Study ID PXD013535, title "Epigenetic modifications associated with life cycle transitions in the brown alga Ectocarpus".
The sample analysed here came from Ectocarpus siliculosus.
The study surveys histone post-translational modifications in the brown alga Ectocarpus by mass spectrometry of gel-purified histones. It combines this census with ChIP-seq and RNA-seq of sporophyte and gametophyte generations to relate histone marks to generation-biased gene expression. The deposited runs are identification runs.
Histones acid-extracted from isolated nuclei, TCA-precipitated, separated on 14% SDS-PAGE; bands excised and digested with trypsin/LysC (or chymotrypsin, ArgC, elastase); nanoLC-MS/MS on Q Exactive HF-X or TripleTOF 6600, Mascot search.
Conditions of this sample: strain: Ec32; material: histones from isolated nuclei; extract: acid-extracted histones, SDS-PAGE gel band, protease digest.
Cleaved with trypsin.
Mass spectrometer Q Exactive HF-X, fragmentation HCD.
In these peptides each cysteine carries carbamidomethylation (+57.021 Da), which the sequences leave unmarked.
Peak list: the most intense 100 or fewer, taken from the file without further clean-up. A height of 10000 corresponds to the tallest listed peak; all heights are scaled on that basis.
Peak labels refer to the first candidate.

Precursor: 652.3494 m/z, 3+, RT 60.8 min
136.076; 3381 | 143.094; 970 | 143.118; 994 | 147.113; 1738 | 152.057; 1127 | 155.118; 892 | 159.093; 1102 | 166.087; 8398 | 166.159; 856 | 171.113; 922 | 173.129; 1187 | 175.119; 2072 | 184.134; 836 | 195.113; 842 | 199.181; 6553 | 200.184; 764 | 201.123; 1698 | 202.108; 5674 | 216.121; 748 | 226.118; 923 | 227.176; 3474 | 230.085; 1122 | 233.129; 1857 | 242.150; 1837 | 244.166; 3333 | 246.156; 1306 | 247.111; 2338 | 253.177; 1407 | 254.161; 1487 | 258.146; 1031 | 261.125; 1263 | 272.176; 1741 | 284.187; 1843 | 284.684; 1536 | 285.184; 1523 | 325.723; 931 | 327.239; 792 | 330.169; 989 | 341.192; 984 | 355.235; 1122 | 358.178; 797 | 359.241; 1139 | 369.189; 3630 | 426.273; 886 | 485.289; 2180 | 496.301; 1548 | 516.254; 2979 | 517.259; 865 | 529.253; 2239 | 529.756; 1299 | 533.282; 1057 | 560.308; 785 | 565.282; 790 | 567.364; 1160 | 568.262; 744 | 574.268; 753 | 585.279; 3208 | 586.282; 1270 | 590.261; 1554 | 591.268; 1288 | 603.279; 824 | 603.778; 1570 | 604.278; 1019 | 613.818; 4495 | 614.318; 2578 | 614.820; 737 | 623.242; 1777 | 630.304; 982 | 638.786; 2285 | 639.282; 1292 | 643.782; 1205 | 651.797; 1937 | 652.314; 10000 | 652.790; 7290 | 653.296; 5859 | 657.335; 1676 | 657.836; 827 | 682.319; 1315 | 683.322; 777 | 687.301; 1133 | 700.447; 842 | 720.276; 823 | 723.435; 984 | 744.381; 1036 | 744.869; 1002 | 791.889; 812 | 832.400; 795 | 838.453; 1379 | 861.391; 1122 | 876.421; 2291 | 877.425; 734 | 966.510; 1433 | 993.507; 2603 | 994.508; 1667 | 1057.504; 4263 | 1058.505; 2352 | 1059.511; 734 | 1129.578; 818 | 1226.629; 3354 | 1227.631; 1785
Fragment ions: 175.119 y1+, 246.156 y2+, 359.241 y3+, 496.301 y4+, 723.435 y6+, 838.453 y7+, 966.510 y8+, 1129.578 y9+, 1226.629 y10+, 613.818 y10++, 657.335 y11++, 227.176 b2+, 355.235 b4+, 199.181 a2+, 327.239 a4+, 242.150 int. LAG, 258.146 int. GIS, 136.076 Y immonium, 200.184 a2+ isotope, 614.318 y10++ isotope, 614.820 y10++ 2nd isotope, 657.836 y11++ isotope, 1227.631 y10+ isotope
Assignment: LLAGISSSPYQDNLHLAR, 99%
Chemical formula: C86H139N25O27 | Calculated monoisotopic mass: 1954.0272 Da | Mass error: -0.4 ppm | Matched intensity: 24% | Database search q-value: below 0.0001 | Source protein: Uncharacterized protein (Esi_0020_0045, D8LHU0) | Protein positions: 334-351 | Species: Ectocarpus siliculosus | Neutral mass: 1954.026 Da | Stretches of unproven order: A3-G4, I5-S7, N13-L14